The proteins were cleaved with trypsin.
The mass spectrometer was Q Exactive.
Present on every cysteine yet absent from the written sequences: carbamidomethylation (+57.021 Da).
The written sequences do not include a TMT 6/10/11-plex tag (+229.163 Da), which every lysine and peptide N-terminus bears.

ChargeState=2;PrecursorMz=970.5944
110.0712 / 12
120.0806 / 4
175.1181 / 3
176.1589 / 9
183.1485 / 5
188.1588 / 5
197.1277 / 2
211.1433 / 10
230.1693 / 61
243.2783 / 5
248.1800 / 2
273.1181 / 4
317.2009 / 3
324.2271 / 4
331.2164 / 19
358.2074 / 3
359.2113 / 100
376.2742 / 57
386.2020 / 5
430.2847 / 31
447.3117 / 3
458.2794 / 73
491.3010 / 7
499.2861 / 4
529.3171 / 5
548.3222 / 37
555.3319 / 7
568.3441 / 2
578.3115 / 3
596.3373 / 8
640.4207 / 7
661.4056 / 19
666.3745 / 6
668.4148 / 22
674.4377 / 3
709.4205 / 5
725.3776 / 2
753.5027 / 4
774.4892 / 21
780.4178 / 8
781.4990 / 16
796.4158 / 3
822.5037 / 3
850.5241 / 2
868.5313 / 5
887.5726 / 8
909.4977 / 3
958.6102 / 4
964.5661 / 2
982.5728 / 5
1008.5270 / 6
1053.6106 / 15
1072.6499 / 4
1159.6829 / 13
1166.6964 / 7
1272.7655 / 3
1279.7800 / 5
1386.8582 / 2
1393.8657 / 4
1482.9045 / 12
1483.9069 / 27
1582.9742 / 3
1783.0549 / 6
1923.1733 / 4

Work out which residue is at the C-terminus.
Lysine, i.e. K.

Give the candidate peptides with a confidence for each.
{"EVPLISNAILIGDK": "confident, 99%"}

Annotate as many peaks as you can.
183.1485 internal PL-CO
197.1277 internal VP
211.1433 internal PL
230.1693 intact tag
273.1181 internal SNA
324.2271 internal PLI
331.2164 a(1)
359.2113 b(1)
376.2742 y(1)
386.2020 internal ISNA
430.2847 a(2)
458.2794 b(2)
491.3010 y(2)
548.3222 y(3)
555.3319 b(3)
596.3373 internal PLISNA
640.4207 a(4)
661.4056 y(4)
668.4148 b(4)
753.5027 a(5)
774.4892 y(5)
781.4990 b(5)
850.5241 b(6)-H2O
868.5313 b(6)
887.5726 y(6)
958.6102 y(7)
964.5661 b(7)-H2O
982.5728 b(7)
1053.6106 b(8)
1072.6499 y(8)
1159.6829 y(9)
1166.6964 b(9)
1272.7655 y(10)
1279.7800 b(10)
1482.9045 y(12)

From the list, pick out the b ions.
b1, b2, b3, b4, b5, b6, b7, b8, b9 and b10.

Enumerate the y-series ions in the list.
y1, y2, y3, y4, y5, y6, y7, y8, y9, y10 and y12.